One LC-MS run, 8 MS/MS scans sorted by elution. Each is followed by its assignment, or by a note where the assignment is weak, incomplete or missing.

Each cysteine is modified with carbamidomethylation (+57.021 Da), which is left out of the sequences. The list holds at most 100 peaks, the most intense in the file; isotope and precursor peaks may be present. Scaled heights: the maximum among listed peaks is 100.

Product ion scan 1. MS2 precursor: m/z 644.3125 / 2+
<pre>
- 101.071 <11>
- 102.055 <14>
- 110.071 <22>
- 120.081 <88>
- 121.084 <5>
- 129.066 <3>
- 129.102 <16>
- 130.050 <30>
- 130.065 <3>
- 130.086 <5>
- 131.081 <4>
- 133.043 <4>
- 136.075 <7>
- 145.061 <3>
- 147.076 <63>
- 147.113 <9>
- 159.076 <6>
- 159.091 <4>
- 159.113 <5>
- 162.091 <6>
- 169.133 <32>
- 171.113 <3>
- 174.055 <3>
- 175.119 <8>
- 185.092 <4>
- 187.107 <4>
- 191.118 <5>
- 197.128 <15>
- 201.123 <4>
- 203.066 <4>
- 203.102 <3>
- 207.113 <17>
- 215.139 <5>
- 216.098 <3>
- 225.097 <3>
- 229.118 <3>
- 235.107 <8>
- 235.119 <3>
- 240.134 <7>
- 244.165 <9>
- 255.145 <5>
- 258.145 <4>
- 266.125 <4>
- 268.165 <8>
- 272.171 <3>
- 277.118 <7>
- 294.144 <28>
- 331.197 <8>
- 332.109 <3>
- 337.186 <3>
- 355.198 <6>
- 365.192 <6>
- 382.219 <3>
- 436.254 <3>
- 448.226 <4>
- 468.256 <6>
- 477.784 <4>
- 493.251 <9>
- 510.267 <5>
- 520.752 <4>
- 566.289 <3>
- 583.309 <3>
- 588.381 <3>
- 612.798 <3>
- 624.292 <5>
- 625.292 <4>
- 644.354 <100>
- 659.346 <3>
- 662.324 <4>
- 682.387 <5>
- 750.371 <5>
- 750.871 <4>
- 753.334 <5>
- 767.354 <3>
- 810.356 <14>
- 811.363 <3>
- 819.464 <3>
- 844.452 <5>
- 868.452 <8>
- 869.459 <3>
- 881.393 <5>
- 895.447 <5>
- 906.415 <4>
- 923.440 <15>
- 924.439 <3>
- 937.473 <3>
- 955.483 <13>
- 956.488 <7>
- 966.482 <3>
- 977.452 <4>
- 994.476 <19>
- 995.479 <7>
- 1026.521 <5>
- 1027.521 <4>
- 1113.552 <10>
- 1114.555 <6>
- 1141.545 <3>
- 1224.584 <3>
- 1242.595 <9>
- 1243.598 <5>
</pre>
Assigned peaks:
ion	m/z
y1	147.076
y2	294.144
b3	365.192
b4	493.251
b5	624.292
b6	753.334
b7	810.356
b8	923.440
b9	994.476
b10	1141.545
y1-H2O	129.066
y1-NH3	130.050
y2-NH3	277.118
b8-NH3	906.415
b9-NH3	977.452
a8	895.447
a9	966.482
a10	1113.552
int. GL	171.113
int. HQ	266.125
immonium Q	101.071
immonium E	102.055
immonium H	110.071
immonium F	120.081
immonium F M+1	121.084
b5 M+1	625.292
b7 M+1	811.363
b8 M+1	924.439
b9 M+1	995.479
a10 M+1	1114.555
Peptide matches: {"LNHQMEGLAFQ": 0.99}
Chemical formula: C56H86N16O17S | Explained intensity: 45%

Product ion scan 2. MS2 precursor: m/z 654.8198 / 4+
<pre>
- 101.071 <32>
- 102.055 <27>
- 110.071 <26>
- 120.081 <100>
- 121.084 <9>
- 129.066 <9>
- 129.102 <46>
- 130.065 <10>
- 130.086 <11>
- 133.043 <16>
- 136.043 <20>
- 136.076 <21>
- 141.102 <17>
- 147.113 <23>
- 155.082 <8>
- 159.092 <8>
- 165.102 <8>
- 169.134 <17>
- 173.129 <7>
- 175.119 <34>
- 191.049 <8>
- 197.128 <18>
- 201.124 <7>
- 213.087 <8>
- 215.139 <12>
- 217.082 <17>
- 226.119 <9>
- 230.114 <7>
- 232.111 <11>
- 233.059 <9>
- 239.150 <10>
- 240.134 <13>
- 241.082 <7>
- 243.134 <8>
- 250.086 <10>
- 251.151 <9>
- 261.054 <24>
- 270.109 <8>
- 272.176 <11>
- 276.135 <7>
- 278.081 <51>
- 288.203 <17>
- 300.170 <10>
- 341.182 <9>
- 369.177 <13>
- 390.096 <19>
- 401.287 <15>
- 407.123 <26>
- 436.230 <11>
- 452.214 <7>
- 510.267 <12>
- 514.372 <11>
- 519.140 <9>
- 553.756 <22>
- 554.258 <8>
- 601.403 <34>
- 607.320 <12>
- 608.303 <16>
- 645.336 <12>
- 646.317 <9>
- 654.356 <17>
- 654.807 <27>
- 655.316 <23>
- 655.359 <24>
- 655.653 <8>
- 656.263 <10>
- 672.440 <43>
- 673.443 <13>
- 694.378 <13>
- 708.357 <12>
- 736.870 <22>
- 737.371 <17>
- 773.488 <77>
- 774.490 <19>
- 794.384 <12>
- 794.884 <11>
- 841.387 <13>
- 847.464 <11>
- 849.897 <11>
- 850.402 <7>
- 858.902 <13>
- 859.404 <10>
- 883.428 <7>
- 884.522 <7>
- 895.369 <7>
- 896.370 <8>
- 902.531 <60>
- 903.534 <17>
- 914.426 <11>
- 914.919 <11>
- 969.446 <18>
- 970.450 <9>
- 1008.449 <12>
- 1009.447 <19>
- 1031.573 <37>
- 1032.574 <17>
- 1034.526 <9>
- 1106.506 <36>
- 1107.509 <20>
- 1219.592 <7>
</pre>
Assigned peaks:
ion	m/z
y1	175.119
y4	436.230
y7	841.387
y8	969.446
y9	1106.506
y9²⁺	553.756
y10	1219.592
y12²⁺	708.357
y13²⁺	736.870
y14²⁺	794.384
y15²⁺	858.902
y15-H2O²⁺	849.897
y16-NH3²⁺	914.426
b2-H2O	239.150
b2-NH3	240.134
b2-H2O²⁺	120.081
b4-NH3	452.214
b4-H2O²⁺	226.119
b6-H2O	607.320
b6-NH3	608.303
b8-NH3	883.428
a1	101.071
int. PDG	270.109
int. KPD	341.182
int. PDGV	369.177
immonium E	102.055
immonium H	110.071
y9²⁺ M+1	554.258
y13²⁺ M+1	737.371
y14²⁺ M+1	794.884
y15-H2O²⁺ M+1	850.402
y15²⁺ M+1	859.404
y8 M+1	970.450
y9 M+1	1107.509
Peptide matches: {"QKPDGVFQEDGPVIHQEM(diox)IGGFR": 0.40, "another sequence or form": 0.60}

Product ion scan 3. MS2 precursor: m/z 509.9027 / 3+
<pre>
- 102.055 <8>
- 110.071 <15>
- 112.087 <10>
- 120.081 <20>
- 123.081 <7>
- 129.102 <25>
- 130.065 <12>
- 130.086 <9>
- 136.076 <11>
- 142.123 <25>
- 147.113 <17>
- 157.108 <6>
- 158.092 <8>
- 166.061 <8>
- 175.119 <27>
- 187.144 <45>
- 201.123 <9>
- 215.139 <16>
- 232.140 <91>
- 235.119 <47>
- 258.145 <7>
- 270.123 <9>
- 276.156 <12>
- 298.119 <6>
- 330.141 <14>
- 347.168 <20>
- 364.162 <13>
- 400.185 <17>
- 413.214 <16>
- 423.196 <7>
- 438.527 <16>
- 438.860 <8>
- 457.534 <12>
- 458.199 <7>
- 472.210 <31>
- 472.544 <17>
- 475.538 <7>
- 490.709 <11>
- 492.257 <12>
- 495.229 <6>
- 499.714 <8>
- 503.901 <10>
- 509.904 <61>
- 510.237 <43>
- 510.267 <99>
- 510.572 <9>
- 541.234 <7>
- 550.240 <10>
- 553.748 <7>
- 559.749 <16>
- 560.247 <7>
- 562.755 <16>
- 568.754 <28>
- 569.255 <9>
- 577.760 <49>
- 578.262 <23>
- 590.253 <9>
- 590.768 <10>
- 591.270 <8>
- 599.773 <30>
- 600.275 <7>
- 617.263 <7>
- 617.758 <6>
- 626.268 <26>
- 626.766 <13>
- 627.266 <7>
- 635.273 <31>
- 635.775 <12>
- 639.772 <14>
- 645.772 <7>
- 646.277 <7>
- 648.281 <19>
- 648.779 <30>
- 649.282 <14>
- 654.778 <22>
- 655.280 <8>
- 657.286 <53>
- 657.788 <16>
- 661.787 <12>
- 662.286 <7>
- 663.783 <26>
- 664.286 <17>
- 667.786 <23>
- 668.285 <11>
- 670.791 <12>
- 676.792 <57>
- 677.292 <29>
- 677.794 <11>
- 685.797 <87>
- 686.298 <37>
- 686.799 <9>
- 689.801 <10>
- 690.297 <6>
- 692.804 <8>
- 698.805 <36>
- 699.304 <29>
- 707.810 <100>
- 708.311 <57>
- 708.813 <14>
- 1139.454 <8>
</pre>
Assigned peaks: no ion series assigned
Peptide matches: no confident match

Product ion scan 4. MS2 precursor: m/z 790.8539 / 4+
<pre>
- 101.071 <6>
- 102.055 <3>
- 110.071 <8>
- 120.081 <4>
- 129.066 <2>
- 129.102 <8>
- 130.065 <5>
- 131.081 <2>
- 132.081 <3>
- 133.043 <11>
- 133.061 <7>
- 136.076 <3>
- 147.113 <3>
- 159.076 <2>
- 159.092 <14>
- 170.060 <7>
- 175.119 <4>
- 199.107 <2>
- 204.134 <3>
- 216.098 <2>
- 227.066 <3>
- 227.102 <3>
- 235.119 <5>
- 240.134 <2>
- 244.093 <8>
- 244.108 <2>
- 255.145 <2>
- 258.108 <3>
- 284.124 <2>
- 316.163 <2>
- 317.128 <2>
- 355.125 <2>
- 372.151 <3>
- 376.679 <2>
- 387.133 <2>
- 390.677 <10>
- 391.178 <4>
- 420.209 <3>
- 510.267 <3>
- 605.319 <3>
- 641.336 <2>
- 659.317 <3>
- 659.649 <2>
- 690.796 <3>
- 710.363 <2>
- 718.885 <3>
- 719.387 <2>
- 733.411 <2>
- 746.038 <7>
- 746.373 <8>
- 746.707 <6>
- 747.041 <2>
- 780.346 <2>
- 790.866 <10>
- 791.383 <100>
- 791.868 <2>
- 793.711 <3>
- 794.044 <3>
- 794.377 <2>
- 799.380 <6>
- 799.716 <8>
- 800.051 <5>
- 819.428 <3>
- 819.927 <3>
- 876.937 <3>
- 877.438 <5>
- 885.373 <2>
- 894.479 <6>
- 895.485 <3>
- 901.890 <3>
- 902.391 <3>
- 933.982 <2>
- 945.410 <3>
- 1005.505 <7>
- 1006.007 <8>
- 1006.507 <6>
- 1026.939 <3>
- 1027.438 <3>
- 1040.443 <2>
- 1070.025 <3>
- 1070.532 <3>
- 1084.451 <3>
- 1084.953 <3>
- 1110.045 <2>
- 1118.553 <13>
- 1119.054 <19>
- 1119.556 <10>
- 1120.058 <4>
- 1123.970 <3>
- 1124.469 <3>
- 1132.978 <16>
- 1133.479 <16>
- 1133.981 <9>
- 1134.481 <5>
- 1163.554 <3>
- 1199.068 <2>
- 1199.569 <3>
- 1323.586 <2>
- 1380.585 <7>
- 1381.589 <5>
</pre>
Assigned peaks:
ion	m/z
y1	175.119
y8	1040.443
y11	1380.585
y11²⁺	690.796
y15²⁺	901.890
y16²⁺	945.410
y17²⁺	1026.939
y18²⁺	1084.451
y19²⁺	1132.978
b2	244.108
y19-H2O²⁺	1123.970
b24-NH3²⁺	1323.586
immonium E	102.055
immonium H	110.071
immonium F	120.081
immonium C(cam)	133.043
immonium Y	136.076
immonium W	159.092
y15²⁺ M+1	902.391
y17²⁺ M+1	1027.438
y18²⁺ M+1	1084.953
y19-H2O²⁺ M+1	1124.469
y19²⁺ M+1	1133.479
y19²⁺ M+2	1133.981
y19²⁺ M+3	1134.481
y11 M+1	1381.589
Peptide matches: {"WGATFPHVPN(deam)YSPSTHPNEGLEENYCR": 0.98}
Chemical formula: C140H194N38O45S | Explained intensity: 25%

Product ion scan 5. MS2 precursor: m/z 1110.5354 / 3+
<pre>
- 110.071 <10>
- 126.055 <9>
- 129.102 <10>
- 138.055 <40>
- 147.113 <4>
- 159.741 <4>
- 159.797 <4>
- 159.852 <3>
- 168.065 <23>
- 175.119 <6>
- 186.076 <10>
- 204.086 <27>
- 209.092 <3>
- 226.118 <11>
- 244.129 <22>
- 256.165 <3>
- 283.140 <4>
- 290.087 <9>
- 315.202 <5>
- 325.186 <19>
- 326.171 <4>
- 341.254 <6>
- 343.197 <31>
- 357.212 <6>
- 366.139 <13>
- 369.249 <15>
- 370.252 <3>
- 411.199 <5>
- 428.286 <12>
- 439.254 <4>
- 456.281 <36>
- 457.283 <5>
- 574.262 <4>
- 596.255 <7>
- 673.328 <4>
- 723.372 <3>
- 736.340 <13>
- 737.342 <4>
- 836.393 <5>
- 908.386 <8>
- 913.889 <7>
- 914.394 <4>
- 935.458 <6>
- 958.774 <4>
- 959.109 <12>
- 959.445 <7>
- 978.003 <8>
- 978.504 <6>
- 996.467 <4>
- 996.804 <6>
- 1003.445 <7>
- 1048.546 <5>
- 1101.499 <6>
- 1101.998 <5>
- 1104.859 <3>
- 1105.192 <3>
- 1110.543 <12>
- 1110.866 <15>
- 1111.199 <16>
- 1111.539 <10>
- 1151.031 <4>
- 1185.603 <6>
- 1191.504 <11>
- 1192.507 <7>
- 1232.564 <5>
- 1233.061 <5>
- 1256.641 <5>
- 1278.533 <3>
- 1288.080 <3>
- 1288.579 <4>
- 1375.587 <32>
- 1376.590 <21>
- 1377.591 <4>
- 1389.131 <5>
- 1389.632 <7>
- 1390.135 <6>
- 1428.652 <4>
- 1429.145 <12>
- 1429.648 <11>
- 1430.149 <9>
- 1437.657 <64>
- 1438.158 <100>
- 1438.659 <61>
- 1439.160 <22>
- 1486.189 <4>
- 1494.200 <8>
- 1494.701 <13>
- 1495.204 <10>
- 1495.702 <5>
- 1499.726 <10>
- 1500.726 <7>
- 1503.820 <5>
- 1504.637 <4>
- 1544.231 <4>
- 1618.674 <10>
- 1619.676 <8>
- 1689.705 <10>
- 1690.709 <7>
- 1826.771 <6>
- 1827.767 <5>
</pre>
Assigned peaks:
ion	m/z
y1	175.119
y6	736.340
y8	908.386
y11	1191.504
y11²⁺	596.255
y12	1278.533
y13	1375.587
y14	1504.637
y15	1618.674
y16	1689.705
y17	1826.771
y17²⁺	913.889
y20²⁺	1101.499
y21²⁺	1151.031
y22²⁺	1232.564
y25²⁺	1389.131
y26²⁺	1437.657
y27²⁺	1494.200
y27³⁺	996.467
b2	244.129
b3	343.197
b4	456.281
b13	1503.820
b17²⁺	978.003
y23-NH3²⁺	1288.080
y26-H2O²⁺	1428.652
y26-NH3²⁺	1429.145
b2-H2O	226.118
b3-H2O	325.186
b3-NH3	326.171
b4-NH3	439.254
a3	315.202
a4	428.286
prec-NH3³⁺	1104.859
int. PGQ	283.140
int. KVL	341.254
int. PGQQ	411.199
int. PGQQY	574.262
int. PGQQYV	673.328
immonium H	110.071
b4 M+1	457.283
y6 M+1	737.342
y17²⁺ M+1	914.394
b17²⁺ M+1	978.504
y27³⁺ M+1	996.804
y20²⁺ M+1	1101.998
prec-NH3³⁺ M+1	1105.192
y11 M+1	1192.507
y22²⁺ M+1	1233.061
y23-NH3²⁺ M+1	1288.579
y13 M+1	1376.590
y13 M+2	1377.591
y25²⁺ M+1	1389.632
y25²⁺ M+2	1390.135
y26-NH3²⁺ M+1	1429.648
y26-NH3²⁺ M+2	1430.149
y26²⁺ M+1	1438.158
y26²⁺ M+2	1438.659
y26²⁺ M+3	1439.160
y27²⁺ M+1	1494.701
y27²⁺ M+2	1495.204
y27²⁺ M+3	1495.702
y15 M+1	1619.676
y16 M+1	1690.709
y17 M+1	1827.767
Peptide matches: {"DKVLPGQQYVYVLHANEPSPGEGDSNCVTR": 0.99}
Chemical formula: C143H221N41O49S | Explained intensity: 70%

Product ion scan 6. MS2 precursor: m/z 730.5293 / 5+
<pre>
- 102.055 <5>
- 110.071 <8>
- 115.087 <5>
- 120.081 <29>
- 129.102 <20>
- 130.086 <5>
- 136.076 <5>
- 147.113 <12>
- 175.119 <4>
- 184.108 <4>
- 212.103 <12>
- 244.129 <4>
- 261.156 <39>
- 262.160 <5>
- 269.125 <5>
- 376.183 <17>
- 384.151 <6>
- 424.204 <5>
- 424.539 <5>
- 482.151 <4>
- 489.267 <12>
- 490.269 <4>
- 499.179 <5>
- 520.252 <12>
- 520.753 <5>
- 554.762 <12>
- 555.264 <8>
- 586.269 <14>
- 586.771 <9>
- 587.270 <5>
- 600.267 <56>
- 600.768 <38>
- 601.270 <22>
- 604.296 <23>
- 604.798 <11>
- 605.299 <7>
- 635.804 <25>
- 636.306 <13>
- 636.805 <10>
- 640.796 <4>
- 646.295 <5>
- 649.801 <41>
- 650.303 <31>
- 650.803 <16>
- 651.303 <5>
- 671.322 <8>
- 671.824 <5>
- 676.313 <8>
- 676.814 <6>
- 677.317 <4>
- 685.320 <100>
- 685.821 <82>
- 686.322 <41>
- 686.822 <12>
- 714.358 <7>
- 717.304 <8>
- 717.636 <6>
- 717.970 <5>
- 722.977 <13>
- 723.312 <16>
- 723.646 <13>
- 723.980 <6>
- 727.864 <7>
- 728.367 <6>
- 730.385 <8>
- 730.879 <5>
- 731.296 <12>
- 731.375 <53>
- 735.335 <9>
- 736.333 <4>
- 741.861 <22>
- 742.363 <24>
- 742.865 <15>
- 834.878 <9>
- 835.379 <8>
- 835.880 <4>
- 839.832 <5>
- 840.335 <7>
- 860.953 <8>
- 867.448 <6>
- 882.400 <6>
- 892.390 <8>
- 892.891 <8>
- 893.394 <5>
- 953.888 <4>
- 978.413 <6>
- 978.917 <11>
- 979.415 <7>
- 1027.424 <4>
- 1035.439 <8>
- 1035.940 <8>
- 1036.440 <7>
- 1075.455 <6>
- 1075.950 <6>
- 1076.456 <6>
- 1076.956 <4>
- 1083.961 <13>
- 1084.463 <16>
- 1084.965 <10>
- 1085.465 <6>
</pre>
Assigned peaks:
ion	m/z
y1	147.113
y2	261.156
y3	376.183
y4	489.267
y5	604.296
y6	735.335
y7	882.400
y14²⁺	834.878
y15²⁺	892.390
y17²⁺	978.413
y18²⁺	1035.439
b7	867.448
b9²⁺	520.252
b10²⁺	600.267
b11²⁺	649.801
b12²⁺	685.320
b13²⁺	741.861
y1-H2O	129.102
y1-NH3	130.086
y2-NH3	244.129
b2-NH3	269.125
b11-H2O²⁺	640.796
b12-H2O²⁺	676.313
a1	102.055
int. PN-CO	184.108
int. PN	212.103
int. PNGD	384.151
int. PNGDD	499.179
immonium H	110.071
immonium F	120.081
y2 M+1	262.160
y4 M+1	490.269
b9²⁺ M+1	520.753
b10²⁺ M+1	600.768
b10²⁺ M+2	601.270
y5 M+1	605.299
b11²⁺ M+1	650.303
b11²⁺ M+2	650.803
b11²⁺ M+3	651.303
b12-H2O²⁺ M+1	676.814
b12-H2O²⁺ M+2	677.317
b12²⁺ M+1	685.821
b12²⁺ M+2	686.322
b12²⁺ M+3	686.822
y6 M+1	736.333
b13²⁺ M+1	742.363
b13²⁺ M+2	742.865
y14²⁺ M+1	835.379
y14²⁺ M+2	835.880
y15²⁺ M+1	892.891
y15²⁺ M+2	893.394
y17²⁺ M+1	978.917
y17²⁺ M+2	979.415
y18²⁺ M+1	1035.940
y18²⁺ M+2	1036.440
Peptide matches: {"ERFPSLHGDCVALPNGDDGECRGNLFMDIN(deam)NK": 0.95}
Chemical formula: C152H234N46O53S3 | Explained intensity: 68%

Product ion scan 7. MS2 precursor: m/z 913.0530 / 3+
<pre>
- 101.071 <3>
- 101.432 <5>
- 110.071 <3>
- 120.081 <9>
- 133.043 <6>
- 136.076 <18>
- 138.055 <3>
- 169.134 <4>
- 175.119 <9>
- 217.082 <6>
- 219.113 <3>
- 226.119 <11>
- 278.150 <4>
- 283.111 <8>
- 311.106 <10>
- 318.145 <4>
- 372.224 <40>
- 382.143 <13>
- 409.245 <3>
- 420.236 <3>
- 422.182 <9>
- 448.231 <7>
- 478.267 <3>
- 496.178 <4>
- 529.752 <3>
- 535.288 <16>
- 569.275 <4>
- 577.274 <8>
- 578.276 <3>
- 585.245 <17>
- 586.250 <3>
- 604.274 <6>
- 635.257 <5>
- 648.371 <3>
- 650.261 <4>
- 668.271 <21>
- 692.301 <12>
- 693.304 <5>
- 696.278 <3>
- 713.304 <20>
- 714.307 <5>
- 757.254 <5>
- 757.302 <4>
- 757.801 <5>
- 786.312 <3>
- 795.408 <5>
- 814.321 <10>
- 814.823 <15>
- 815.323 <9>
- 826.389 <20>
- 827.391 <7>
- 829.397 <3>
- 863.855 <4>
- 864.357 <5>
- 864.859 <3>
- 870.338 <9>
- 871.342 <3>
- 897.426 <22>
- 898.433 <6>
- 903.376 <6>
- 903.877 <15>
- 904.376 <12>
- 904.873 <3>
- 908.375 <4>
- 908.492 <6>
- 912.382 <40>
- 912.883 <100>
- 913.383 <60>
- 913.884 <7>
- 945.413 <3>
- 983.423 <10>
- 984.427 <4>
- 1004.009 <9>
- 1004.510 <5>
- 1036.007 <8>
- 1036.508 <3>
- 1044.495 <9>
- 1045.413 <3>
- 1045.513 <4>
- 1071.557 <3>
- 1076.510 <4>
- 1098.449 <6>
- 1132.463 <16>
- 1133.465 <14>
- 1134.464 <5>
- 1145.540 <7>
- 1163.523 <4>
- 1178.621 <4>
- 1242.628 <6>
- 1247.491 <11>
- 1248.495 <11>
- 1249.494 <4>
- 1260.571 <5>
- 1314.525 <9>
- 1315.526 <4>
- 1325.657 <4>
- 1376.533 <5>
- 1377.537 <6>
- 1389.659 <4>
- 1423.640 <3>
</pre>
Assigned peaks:
ion	m/z
y1	175.119
y3	422.182
y4	585.245
y5	713.304
y6	826.389
y7	897.426
y8	1044.495
y9	1145.540
y10	1260.571
y11	1423.640
b6	757.254
b7	870.338
b8	983.423
b9	1098.449
b11	1314.525
y5-NH3	696.278
immonium Q	101.071
immonium H	110.071
immonium F	120.081
immonium C(cam)	133.043
immonium Y	136.076
y4 M+1	586.250
y5 M+1	714.307
y6 M+1	827.391
b7 M+1	871.342
y7 M+1	898.433
b8 M+1	984.427
b11 M+1	1315.526
Peptide matches: {"GNDDHW(diox)IIDTDYDTFALQYSCR": 0.80, "another sequence or form": 0.20}

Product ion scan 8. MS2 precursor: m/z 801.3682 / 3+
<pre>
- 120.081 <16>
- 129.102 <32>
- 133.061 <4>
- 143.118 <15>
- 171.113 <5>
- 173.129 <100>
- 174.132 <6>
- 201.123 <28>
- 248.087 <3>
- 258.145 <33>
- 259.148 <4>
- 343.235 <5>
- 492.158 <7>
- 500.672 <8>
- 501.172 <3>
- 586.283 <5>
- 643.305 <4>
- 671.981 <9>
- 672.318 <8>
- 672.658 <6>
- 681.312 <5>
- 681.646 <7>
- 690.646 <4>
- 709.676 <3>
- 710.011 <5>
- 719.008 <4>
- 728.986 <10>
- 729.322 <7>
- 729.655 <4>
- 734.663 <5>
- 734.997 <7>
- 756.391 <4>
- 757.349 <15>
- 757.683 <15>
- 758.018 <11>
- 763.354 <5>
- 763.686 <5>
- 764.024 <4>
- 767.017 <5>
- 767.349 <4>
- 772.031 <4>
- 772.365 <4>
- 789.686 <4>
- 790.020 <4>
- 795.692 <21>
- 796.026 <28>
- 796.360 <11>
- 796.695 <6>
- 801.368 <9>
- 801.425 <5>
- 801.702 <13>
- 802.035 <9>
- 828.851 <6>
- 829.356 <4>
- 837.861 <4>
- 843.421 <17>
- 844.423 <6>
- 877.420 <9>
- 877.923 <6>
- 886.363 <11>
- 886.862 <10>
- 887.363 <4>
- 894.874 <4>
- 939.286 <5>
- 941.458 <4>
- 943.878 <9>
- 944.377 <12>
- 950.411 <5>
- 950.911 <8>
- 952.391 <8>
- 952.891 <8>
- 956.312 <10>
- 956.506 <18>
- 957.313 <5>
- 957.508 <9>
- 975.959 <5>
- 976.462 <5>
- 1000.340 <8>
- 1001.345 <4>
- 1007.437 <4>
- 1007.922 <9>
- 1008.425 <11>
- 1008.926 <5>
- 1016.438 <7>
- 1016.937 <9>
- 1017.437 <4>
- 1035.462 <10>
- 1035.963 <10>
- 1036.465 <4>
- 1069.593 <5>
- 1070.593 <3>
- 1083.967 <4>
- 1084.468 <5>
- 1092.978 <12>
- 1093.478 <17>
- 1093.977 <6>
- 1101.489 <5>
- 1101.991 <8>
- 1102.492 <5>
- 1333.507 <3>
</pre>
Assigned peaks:
ion	m/z
y1	133.061
y2	248.087
y8	1000.340
y11	1333.507
y17²⁺	1016.438
y19²⁺	1101.489
y19³⁺	734.663
b2	201.123
b3	258.145
b8	843.421
b9	956.506
b10	1069.593
b16²⁺	877.420
b17²⁺	941.458
y17-H2O²⁺	1007.437
y17-NH3²⁺	1007.922
y19-NH3²⁺	1092.978
a2	173.129
prec-NH3³⁺	795.692
prec³⁺	801.368
int. LG-CO	143.118
int. LG	171.113
immonium F	120.081
a2 M+1	174.132
b3 M+1	259.148
y19³⁺ M+1	734.997
prec-NH3³⁺ M+1	796.026
prec-NH3³⁺ M+2	796.360
prec-NH3³⁺ M+3	796.695
prec³⁺ M+1	801.702
prec³⁺ M+2	802.035
b8 M+1	844.423
b16²⁺ M+1	877.923
b9 M+1	957.508
y8 M+1	1001.345
y17-NH3²⁺ M+1	1008.425
y17-NH3²⁺ M+2	1008.926
y17²⁺ M+1	1016.937
y17²⁺ M+2	1017.437
b10 M+1	1070.593
y19-NH3²⁺ M+1	1093.478
y19-NH3²⁺ M+2	1093.977
y19²⁺ M+1	1101.991
y19²⁺ M+2	1102.492
Peptide matches: {"SLGLKDDNIIFSVPTDQCIDN with a calcium ion in place of two protons (+37.947 Da) (unlocalised)": 0.90}

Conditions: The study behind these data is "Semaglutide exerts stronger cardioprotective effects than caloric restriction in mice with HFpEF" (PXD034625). Sample source (organism): Mus musculus. Proteins from plasma digested with trypsin, peptides fractionated offline (Dionex Ultimate 3000), separated by Easy-nLC 1200 and measured on Orbitrap Exploris 480 or Q Exactive HF; DDA library runs, DIA for samples. Experimental condition: material: blood plasma. Proteins were cut into peptides with trypsin. The experiment used HCD for fragmentation.